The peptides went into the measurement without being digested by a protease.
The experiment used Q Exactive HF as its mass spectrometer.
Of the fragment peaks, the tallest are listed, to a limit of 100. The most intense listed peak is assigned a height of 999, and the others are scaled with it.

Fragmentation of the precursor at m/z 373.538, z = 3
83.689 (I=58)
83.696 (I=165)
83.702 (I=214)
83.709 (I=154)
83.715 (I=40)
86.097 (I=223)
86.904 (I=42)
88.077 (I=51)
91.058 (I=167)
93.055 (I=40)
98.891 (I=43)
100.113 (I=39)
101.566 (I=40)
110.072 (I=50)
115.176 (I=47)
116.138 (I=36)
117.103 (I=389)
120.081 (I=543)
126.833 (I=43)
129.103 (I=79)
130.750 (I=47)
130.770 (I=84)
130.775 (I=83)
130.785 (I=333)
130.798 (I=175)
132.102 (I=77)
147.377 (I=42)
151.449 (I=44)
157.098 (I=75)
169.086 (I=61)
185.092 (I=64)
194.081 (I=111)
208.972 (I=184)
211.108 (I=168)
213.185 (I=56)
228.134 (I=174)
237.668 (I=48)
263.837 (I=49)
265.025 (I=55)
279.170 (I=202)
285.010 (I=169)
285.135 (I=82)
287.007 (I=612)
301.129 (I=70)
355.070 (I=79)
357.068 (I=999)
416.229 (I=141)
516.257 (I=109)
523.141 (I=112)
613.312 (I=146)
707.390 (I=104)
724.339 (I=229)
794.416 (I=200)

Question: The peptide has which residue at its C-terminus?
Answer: It is leucine or isoleucine (L/I).

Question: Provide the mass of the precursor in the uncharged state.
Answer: Applying (m/z − 1.00728) × 3 yields 1117.592 Da.

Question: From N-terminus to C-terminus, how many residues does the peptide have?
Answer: Residue count: 9.

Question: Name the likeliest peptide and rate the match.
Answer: VQPSKYHFL - near certain, 99%

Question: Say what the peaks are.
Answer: 132.102 is y1, 279.170 is y2, 416.229 is y3, 707.390 is y5, 794.416 is y6, 228.134 is b2, 211.108 is b2-NH3, 516.257 is internal SKYH, 613.312 is internal PSKYH, 86.097 is imm. L/I, 110.072 is imm. H, 120.081 is imm. F

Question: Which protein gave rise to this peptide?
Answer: Melanoma-associated antigen F1 (MAGEF1, Q9HAY2), residues 198 to 206.

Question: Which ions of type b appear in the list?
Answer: b2.